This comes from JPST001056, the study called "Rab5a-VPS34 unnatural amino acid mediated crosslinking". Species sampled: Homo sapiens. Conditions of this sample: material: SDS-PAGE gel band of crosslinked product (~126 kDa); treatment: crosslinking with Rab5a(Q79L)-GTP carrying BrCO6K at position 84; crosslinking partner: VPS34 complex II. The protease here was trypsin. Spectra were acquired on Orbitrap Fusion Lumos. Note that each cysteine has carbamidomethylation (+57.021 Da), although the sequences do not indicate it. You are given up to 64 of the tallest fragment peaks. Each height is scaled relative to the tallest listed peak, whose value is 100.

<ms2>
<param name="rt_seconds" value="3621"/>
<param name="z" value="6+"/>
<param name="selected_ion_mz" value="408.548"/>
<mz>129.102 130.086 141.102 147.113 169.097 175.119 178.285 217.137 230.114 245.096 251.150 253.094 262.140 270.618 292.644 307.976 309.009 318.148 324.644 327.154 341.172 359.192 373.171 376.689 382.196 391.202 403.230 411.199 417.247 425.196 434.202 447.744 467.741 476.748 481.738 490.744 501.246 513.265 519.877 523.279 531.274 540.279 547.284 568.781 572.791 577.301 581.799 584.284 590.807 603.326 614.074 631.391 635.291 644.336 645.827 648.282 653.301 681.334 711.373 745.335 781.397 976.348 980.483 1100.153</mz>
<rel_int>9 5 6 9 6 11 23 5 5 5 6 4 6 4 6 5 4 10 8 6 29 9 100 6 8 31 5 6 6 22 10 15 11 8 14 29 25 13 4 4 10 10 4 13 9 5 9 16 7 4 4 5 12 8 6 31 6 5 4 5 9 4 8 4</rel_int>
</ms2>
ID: IEDHSIRELVTQMIHREPDK
Confidence: 0.99
Calculated monoisotopic mass: 2445.2434 Da; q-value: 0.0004; Organism: Homo sapiens; Neutral mass: 2445.244 Da
Fragment ions: 391.20 y6 2+, 490.74 b8 2+, 447.74 y7 2+, 481.74 b8-H2O 2+, 513.27 y8 2+, 568.78 y9-NH3 2+, 147.11 y1, 781.40 y6, 129.10 y1-H2O, 359.19 y3, 382.20 y6-H2O 2+, 980.48 b8, 644.34 y5, 262.14 y2, 130.09 y1-NH3, 711.37 b12 2+, 547.28 b9 2+